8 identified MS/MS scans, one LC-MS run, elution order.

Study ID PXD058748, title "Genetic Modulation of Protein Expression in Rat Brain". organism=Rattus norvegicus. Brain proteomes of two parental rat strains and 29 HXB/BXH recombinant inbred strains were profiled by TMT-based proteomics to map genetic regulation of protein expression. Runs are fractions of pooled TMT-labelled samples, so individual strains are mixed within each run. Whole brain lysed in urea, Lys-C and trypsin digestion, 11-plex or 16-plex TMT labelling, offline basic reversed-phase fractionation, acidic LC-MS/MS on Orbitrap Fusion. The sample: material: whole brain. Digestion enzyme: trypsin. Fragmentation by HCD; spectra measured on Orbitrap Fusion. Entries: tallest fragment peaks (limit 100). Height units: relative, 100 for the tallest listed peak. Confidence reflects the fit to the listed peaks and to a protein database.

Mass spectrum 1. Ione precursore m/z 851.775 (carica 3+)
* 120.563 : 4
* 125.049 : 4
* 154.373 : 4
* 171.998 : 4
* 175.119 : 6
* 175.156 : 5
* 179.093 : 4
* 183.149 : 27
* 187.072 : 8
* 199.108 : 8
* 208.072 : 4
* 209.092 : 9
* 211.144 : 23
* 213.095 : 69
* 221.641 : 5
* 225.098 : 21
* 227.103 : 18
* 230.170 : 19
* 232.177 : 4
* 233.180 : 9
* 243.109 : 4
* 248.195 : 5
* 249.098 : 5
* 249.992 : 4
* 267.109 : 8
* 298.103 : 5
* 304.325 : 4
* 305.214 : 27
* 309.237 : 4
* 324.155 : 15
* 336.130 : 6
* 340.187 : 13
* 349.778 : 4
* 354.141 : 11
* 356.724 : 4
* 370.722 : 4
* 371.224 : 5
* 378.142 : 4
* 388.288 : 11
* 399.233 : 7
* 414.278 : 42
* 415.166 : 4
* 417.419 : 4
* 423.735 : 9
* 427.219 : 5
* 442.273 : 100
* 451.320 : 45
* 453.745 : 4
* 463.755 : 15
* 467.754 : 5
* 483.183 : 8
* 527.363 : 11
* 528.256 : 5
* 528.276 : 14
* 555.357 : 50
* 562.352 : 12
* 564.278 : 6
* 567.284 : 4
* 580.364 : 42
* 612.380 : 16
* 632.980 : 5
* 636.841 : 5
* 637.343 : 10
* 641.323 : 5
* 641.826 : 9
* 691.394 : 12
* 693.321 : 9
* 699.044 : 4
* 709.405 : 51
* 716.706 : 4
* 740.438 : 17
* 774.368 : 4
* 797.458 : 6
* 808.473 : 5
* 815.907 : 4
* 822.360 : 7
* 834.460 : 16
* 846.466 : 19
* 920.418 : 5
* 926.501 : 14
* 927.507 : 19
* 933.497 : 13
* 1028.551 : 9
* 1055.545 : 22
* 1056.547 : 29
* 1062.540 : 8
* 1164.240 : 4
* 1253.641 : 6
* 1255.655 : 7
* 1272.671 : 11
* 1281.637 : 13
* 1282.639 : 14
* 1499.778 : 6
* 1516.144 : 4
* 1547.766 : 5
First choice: [+304.2071]-HIGQGEEPEPLESHEEK[+304.2071]
Reliability: 99%
Neutral mass: 2552.303 Da
Residues the ladder does not order: P8-E9, P10-L11
Labelled peaks: 183.15 int PL-CO, 187.07 int GE, 199.11 int EP-CO, 209.09 int EP-H2O, 211.14 int PL, 221.64 b1^2, 225.10 int SH, 227.10 int EP, 243.11 int GQG, 249.10 int HE-H2O, 267.11 int HE, 305.21 cleaved tag, 324.16 int PEP, 336.13 int ESH-H2O, 340.19 int EPL, 354.14 int ESH, 370.72 b4^2, 399.23 b5^2, 414.28 a1, 423.74 y4^2, 427.22 int PLES, 442.27 b1, 451.32 y1, 463.76 b6^2, 483.18 int ESHE, 527.36 a2, 528.28 b7^2, 555.36 b2, 562.35 y2-H2O, 564.28 int PLESH, 580.36 y2, 612.38 b3, 636.84 y8^2, 641.32 b9^2, 691.39 y3-H2O, 693.32 int PLESHE, 709.41 y3, 740.44 b4, 797.46 b5, 846.47 y4, 926.50 b6, 933.50 y5, 1055.55 b7, 1056.55 b7 isotope, 1062.54 y6, 1253.64 a9, 1255.66 y8-NH3, 1272.67 y8, 1281.64 b9, 1282.64 b9 isotope

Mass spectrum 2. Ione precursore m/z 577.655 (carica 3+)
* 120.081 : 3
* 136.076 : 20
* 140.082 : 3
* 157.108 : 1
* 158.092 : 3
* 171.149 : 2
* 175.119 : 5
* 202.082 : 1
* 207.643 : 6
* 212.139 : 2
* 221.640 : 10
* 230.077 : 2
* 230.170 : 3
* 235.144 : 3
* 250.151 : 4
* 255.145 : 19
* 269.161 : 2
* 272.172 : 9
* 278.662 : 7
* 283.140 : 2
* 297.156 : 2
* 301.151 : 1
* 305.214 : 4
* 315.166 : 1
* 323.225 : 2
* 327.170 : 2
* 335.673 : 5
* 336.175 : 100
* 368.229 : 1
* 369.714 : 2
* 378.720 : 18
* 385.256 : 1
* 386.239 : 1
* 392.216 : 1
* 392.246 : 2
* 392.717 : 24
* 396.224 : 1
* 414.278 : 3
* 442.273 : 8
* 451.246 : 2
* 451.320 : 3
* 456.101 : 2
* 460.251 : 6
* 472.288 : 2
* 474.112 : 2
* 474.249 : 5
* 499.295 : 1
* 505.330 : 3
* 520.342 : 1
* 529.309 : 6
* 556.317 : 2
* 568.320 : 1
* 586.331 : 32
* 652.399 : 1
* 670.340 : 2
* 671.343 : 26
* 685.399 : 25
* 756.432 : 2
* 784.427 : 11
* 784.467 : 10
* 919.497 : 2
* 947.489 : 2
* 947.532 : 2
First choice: [+304.2071]-HGGDLYVVGGSIPR
Reliability: 99%
Neutral mass: 1729.943 Da
Residues the ladder does not order: none
Labelled peaks: 136.08 Y immonium, 157.11 y1-H2O, 158.09 y1-NH3, 175.12 y1, 202.08 int GGS, 221.64 b1^2, 230.08 int GGD, 250.15 b2^2, 255.15 y2-NH3, 272.17 y2, 278.66 b3^2, 301.15 int VGGS, 305.21 cleaved tag, 315.17 int GGSI, 327.17 b4-H2O^2, 336.18 b4^2, 368.23 y3-NH3, 385.26 y3, 392.72 b5^2, 414.28 a1, 442.27 b1, 472.29 y4, 474.25 b6^2, 499.30 b2, 529.31 y5, 556.32 b3, 568.32 y6-H2O, 586.33 y6, 671.34 b4, 685.40 y7, 756.43 a5, 784.43 b5, 784.47 y8, 919.50 a6, 947.49 b6, 947.53 y9

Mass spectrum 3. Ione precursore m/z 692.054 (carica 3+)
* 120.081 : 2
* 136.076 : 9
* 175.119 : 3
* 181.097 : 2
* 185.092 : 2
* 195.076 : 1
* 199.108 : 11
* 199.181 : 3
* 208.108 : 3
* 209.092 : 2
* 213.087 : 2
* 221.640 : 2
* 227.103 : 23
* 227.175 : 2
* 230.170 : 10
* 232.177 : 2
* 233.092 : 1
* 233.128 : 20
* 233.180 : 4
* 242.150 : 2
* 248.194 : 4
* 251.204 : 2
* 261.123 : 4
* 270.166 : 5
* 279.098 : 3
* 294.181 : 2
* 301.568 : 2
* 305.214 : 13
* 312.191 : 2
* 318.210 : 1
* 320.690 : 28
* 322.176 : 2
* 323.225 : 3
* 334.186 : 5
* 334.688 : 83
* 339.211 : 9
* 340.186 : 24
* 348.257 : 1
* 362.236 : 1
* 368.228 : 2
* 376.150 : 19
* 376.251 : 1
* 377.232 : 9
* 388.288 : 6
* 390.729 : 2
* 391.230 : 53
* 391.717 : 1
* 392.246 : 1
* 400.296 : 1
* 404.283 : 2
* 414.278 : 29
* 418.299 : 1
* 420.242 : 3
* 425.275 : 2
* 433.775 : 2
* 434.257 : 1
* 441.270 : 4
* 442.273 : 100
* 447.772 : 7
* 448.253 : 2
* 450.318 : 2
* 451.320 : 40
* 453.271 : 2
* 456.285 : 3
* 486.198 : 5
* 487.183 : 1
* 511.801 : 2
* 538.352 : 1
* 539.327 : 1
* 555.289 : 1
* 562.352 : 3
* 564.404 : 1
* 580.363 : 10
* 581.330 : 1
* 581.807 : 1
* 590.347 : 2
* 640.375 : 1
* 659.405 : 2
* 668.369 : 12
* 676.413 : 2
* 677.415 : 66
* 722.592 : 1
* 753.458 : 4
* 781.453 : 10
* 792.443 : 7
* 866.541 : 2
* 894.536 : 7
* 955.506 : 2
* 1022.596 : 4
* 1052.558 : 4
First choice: [+304.2071]-HPELLQPYDPEK[+304.2071]
Reliability: 99%
Neutral mass: 2073.140 Da
Residues the ladder does not order: none
Labelled peaks: 136.08 Y immonium, 185.09 int DP-CO, 199.11 int PE-CO, 199.18 int LL-CO, 209.09 int PE-H2O, 213.09 int DP, 221.64 b1^2, 227.10 int PE, 227.18 int LL, 233.13 int PY-CO, 242.15 int LQ, 261.12 int PY, 270.17 b2^2, 279.10 int YD, 305.21 cleaved tag, 322.18 int PEL-H2O, 334.69 b3^2, 339.21 y3^2, 340.19 int PEL, 376.15 int PYD, 391.23 b4^2, 414.28 a1, 442.27 b1, 447.77 b5^2, 451.32 y1, 453.27 int PELL, 511.80 b6^2, 539.33 b2, 562.35 y2-H2O, 580.36 y2, 581.33 int PELLQ, 581.81 y7-H2O^2, 640.38 a3, 659.41 y3-H2O, 668.37 b3, 677.42 y3, 753.46 a4, 781.45 b4, 792.44 y4, 866.54 a5, 894.54 b5, 955.51 y5, 1022.60 b6, 1052.56 y6

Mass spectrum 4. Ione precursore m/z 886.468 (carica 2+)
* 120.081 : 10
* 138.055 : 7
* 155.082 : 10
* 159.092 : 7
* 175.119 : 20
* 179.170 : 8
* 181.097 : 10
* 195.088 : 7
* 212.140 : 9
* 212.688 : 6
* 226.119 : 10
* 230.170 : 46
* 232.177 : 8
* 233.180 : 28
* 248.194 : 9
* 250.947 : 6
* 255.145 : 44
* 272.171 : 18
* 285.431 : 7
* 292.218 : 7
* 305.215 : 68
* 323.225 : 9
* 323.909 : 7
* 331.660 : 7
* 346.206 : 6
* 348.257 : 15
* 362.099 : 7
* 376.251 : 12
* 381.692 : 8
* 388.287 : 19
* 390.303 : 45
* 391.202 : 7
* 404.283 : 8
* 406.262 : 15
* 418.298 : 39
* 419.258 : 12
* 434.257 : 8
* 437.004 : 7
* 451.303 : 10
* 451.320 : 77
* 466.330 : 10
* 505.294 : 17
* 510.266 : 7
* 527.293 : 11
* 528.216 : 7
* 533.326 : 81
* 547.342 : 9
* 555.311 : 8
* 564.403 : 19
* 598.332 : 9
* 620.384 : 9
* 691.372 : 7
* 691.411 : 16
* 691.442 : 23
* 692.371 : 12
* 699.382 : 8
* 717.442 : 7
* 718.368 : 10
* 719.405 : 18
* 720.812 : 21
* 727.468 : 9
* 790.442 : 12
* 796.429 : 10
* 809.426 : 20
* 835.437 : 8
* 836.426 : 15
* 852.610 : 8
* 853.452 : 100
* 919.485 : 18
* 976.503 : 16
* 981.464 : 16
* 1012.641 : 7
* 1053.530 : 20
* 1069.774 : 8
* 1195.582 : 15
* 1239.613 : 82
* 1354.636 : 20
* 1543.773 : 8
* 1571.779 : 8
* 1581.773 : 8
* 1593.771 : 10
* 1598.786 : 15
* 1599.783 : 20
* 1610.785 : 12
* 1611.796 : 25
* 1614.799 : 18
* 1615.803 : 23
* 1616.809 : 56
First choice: [+304.2071]-LDWAEGPTAGPTPR
Reliability: 99%
Neutral mass: 1770.921 Da
Residues the ladder does not order: G10-T12
Labelled peaks: 155.08 int GP, 159.09 W immonium, 175.12 y1, 226.12 int AGP, 255.15 y2-NH3, 272.17 y2, 305.22 cleaved tag, 390.30 a1, 418.30 b1, 510.27 y5-NH3, 527.29 y5, 533.33 b2, 598.33 y6, 691.41 a3, 699.38 y7, 719.41 b3, 790.44 b4, 796.43 y8, 835.44 y9-H2O, 836.43 y9-NH3, 853.45 y9, 919.49 b5, 976.50 b6, 1053.53 y11, 1239.61 y12, 1354.64 y13

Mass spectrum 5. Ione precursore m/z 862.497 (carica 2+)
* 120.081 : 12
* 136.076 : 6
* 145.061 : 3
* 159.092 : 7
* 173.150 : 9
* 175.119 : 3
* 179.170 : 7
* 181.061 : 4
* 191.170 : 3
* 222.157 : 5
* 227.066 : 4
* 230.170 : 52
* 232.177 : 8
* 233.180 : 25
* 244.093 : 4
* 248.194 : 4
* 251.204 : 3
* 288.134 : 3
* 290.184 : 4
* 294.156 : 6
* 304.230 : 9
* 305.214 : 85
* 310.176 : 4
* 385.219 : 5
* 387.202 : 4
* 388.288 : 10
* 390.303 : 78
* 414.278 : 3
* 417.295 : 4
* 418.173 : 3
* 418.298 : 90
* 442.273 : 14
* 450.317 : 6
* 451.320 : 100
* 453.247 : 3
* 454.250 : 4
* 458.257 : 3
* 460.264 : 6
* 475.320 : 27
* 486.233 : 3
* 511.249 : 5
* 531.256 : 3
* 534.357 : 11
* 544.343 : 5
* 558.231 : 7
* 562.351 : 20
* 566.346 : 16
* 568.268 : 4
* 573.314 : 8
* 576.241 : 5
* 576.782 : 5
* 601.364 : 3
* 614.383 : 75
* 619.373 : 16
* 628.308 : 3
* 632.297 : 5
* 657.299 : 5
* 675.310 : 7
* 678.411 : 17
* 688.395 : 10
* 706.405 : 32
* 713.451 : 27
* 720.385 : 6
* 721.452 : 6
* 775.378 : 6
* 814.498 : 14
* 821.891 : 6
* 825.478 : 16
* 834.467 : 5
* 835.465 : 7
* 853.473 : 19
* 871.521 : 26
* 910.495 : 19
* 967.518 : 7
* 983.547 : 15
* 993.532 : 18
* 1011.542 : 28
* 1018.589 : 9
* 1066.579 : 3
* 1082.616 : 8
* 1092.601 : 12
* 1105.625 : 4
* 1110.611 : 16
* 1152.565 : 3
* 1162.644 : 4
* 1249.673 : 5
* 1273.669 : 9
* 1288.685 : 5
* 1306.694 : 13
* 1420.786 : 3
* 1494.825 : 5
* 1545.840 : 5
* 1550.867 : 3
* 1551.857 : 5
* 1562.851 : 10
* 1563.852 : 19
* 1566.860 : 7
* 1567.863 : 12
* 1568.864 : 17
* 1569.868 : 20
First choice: [+304.2071]-IGSGSFGTVYK[+304.2071]
Reliability: 99%
Neutral mass: 1722.979 Da
Residues the ladder does not order: none
Labelled peaks: 120.08 F immonium, 136.08 Y immonium, 145.06 int GS, 305.21 cleaved tag, 390.30 a1, 418.30 b1, 451.32 y1, 475.32 b2, 534.36 a3, 544.34 b3-H2O, 562.35 b3, 573.31 y8-NH3^2, 601.36 b4-H2O, 614.38 y2, 619.37 b4, 678.41 a5, 688.40 b5-H2O, 706.41 b5, 713.45 y3, 814.50 y4, 825.48 a6, 835.47 b6-H2O, 853.47 b6, 871.52 y5, 910.50 b7, 983.55 a8, 993.53 b8-H2O, 1011.54 b8, 1018.59 y6, 1082.62 a9, 1092.60 b9-H2O, 1105.63 y7, 1110.61 b9, 1162.64 y8, 1249.67 y9, 1273.67 b10, 1288.69 y10-H2O, 1306.69 y10

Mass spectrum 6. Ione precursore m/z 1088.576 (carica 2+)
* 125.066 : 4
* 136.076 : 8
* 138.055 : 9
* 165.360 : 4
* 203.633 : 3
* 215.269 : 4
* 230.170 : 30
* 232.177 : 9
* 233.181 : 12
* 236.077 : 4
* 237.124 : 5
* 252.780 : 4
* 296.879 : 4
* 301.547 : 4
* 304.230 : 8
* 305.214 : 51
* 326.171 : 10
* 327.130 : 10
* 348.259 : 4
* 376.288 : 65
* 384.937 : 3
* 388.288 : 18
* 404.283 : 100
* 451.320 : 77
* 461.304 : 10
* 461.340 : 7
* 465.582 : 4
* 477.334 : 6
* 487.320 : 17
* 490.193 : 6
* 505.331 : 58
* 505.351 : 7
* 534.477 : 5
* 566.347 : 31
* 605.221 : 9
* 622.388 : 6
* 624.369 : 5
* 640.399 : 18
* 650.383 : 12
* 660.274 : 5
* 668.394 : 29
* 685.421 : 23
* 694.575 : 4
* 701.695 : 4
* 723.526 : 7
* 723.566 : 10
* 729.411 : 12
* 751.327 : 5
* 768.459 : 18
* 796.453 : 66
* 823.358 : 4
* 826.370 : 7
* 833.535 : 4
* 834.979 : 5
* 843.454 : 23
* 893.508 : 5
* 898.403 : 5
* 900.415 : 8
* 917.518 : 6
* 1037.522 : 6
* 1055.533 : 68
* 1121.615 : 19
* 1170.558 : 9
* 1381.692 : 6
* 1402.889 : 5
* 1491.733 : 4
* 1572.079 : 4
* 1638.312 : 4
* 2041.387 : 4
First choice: [+304.2071]-VTYQPLDPDNYDK[+304.2071]
Reliability: 99%
Neutral mass: 2175.137 Da
Residues the ladder does not order: P8-D9
Labelled peaks: 136.08 Y immonium, 305.21 cleaved tag, 326.17 int PLD, 327.13 int PDN, 376.29 a1, 404.28 b1, 451.32 y1, 477.33 a2, 487.32 b2-H2O, 490.19 int PDNY, 505.33 b2, 566.35 y2, 605.22 int PDNYD, 640.40 a3, 650.38 b3-H2O, 668.39 b3, 729.41 y3, 768.46 a4, 796.45 b4, 843.45 y4, 893.51 b5, 1037.52 y6-H2O, 1055.53 y6, 1121.62 b7, 1170.56 y7, 1491.73 y10-NH3

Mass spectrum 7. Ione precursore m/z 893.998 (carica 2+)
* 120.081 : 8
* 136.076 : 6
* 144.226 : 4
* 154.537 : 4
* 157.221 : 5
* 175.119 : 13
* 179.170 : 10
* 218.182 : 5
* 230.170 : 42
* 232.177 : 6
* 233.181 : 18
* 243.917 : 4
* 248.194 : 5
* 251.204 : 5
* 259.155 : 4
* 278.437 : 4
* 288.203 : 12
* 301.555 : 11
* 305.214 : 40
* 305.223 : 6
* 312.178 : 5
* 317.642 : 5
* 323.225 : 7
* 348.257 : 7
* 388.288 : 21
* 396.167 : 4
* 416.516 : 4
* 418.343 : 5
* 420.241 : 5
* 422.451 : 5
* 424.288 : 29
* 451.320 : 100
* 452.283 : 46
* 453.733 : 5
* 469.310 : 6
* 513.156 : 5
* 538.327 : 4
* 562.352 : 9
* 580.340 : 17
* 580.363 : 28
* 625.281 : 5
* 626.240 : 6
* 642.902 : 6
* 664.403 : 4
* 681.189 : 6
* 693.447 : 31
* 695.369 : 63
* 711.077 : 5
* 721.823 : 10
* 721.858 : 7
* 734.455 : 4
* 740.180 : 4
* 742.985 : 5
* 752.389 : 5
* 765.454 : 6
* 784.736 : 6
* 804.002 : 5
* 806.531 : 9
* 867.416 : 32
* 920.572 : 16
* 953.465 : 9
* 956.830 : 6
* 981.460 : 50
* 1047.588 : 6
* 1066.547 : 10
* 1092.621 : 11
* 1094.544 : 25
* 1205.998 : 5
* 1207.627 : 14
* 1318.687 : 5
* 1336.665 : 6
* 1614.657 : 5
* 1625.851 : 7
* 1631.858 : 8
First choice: [+304.2071]-FQDGDNILEK[+304.2071]
Reliability: 99%
Neutral mass: 1785.981 Da
Residues the ladder does not order: none
Labelled peaks: 120.08 F immonium, 305.21 cleaved tag, 424.29 a1, 451.32 y1, 452.28 b1, 562.35 y2-H2O, 580.34 b2, 580.36 y2, 693.45 y3, 695.37 b3, 752.39 b4, 806.53 y4, 867.42 b5, 920.57 y5, 953.47 a6, 981.46 b6, 1066.55 a7, 1092.62 y7, 1094.54 b7, 1207.63 b8, 1318.69 y9-NH3, 1336.67 b9

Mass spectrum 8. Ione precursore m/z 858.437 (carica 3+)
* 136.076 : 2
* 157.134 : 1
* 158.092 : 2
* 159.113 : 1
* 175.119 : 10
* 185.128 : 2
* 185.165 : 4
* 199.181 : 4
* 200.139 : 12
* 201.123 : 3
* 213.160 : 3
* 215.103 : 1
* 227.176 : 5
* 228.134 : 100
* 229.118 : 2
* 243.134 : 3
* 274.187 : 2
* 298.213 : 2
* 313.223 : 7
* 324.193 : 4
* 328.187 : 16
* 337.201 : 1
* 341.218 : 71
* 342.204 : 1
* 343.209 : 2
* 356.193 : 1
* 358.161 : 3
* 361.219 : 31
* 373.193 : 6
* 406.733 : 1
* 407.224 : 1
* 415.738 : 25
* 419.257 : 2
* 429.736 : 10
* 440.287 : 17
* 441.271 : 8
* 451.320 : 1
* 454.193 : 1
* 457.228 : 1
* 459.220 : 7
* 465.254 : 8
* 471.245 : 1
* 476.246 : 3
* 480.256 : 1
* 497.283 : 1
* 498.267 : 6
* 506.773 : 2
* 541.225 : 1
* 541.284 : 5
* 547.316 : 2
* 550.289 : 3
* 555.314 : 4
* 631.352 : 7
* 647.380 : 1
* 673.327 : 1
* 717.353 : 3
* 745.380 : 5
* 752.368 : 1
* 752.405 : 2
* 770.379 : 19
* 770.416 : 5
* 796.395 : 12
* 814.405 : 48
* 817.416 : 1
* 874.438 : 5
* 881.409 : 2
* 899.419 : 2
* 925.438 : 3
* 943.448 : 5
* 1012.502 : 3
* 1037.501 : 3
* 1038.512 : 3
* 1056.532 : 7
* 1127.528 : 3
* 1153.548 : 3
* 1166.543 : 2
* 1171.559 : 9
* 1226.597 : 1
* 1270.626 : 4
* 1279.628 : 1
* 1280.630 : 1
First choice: [+304.2071]-NQM[+15.9949]DIATSLLEYGADANAVTR
Reliability: 90%
Neutral mass: 2572.289 Da
Residues the ladder does not order: M3-L9, A14-D15, A16-T20
Labelled peaks: 136.08 Y immonium, 158.09 y1-NH3, 175.12 y1, 419.26 b1, 547.32 b2, 631.35 y6, 745.38 b4-CH4SO, 817.42 y8, 874.44 y9, 1037.50 y10, 1038.51 y10 isotope, 1166.54 y11, 1279.63 y12, 1280.63 y12 isotope